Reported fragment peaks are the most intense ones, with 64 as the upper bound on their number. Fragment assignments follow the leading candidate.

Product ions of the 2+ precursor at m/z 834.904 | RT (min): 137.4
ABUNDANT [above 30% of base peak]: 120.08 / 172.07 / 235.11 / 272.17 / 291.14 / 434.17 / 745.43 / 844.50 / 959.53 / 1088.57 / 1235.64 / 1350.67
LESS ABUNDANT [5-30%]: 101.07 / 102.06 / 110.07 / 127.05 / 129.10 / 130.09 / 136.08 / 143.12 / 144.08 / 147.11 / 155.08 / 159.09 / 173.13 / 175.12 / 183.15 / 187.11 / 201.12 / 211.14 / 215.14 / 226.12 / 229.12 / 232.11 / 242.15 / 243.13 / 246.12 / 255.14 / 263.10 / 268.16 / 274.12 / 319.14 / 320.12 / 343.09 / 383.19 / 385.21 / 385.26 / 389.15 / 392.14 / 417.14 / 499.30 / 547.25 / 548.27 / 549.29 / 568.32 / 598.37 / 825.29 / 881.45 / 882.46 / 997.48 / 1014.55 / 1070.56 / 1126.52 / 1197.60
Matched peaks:
* 175.12 = y1 +R
* 272.17 = y2 +P
* 385.26 = y3 +I
* 499.30 = y4 +N
* 598.37 = y5 +V
* 745.43 = y6 +F
* 844.50 = y7 +V
* 959.53 = y8 +D
* 1088.57 = y9 +E
* 1235.64 = y10 +F
* 1350.67 = y11 +D
* 172.07 = b1 +[Carbamidomethyl]-N
* 319.14 = b2 +F
* 434.17 = b3 +D
* 255.14 = y2-NH3
* 1070.56 = y9-H2O
* 417.14 = b3-NH3
* 144.08 = a1
* 291.14 = a2
* 183.15 = internal IP-CO
* 211.14 = internal IP
* 235.11 = internal FD-CO
* 263.10 = internal FD
* 392.14 = internal DFE
* 102.06 = E immonium
* 120.08 = F immonium
Top hit: [Carbamidomethyl]-NFDFEDVFVNIPR (prob. 0.85)
Chemical formula: C77H109N19O23; Share of listed intensity explained: 66%; From protein: NADH dehydrogenase [ubiquinone] 1 alpha subcomplex subunit 9, mitochondrial (Ndufa9, Q9DC69); Protein positions: 138-150; Measured neutral mass: 1667.793 Da; Order not fixed by the main ion series: none

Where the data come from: Material from Mus musculus was analysed. Recorded for this sample: genotype: wild type; material: bladder; extract: integral membrane fraction (carbonate-extracted); time: adult. Peptides were produced with trypsin as the protease.